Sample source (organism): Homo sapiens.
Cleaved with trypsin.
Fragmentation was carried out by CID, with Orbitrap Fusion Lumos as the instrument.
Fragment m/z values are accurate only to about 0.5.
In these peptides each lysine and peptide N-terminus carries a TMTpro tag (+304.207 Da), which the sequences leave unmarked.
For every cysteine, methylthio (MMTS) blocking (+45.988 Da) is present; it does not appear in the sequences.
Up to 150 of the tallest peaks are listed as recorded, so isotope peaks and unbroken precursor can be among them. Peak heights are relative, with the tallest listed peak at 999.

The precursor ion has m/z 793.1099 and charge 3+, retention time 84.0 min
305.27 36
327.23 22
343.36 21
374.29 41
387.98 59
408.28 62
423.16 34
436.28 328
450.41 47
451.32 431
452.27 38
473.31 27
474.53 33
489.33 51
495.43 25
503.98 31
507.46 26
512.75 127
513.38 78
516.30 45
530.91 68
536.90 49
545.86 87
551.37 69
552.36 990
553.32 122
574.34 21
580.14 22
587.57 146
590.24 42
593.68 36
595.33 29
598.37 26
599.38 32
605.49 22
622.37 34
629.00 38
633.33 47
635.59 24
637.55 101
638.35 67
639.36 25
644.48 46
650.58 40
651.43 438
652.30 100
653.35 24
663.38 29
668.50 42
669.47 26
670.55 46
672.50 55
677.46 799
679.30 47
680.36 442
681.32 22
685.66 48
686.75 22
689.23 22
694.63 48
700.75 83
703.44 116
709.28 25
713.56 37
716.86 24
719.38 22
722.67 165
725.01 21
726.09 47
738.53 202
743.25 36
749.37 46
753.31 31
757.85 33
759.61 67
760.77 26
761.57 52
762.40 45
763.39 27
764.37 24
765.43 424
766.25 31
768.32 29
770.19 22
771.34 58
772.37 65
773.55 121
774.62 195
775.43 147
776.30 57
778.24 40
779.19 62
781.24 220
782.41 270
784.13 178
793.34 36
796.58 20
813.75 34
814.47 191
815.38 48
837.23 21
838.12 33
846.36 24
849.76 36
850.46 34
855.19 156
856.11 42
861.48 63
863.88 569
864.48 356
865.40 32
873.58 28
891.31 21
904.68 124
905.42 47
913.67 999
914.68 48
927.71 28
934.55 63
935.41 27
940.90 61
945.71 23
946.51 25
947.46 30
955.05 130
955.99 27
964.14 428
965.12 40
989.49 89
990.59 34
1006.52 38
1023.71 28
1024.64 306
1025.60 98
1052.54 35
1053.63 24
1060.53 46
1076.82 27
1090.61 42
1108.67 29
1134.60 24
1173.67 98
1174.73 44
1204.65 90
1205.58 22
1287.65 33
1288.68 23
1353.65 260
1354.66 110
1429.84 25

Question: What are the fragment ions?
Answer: [(451.32, "y(1) +K"), (552.36, "y(2) +T"), (651.43, "y(3) +V"), (814.47, "y(4) +Y"), (1024.64, "y(6) +PL"), (512.75, "y(6) 2+"), (1173.67, "y(7) +C"), (587.57, "y(7) 2+"), (1287.65, "y(8) +N"), (489.33, "b(2) +AI"), (703.44, "b(4) +TI"), (774.62, "b(5) +A"), (861.48, "b(6) +S"), (989.49, "b(7) +Q"), (1090.61, "b(8) +T"), (545.86, "b(8) 2+"), (1204.65, "b(9) +N"), (1353.65, "b(10) +C"), (677.46, "b(10) 2+"), (782.41, "b(12) 2+ +PL"), (863.88, "b(13) 2+ +Y"), (913.67, "b(14) 2+ +V"), (964.14, "b(15) 2+ +T"), (773.55, "b(12)-H2O 2+"), (855.19, "b(13)-H2O 2+"), (904.68, "b(14)-H2O 2+"), (955.05, "b(15)-H2O 2+"), (452.27, "y(1) M+1"), (553.32, "y(2) M+1"), (652.30, "y(3) M+1"), (815.38, "y(4) M+1"), (990.59, "b(7) M+1"), (1025.60, "y(6) M+1"), (1174.73, "y(7) M+1"), (1205.58, "b(9) M+1"), (1288.68, "y(8) M+1"), (1354.66, "b(10) M+1")]

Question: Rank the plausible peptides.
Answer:
* AITIASQTNCPLYVTK 99%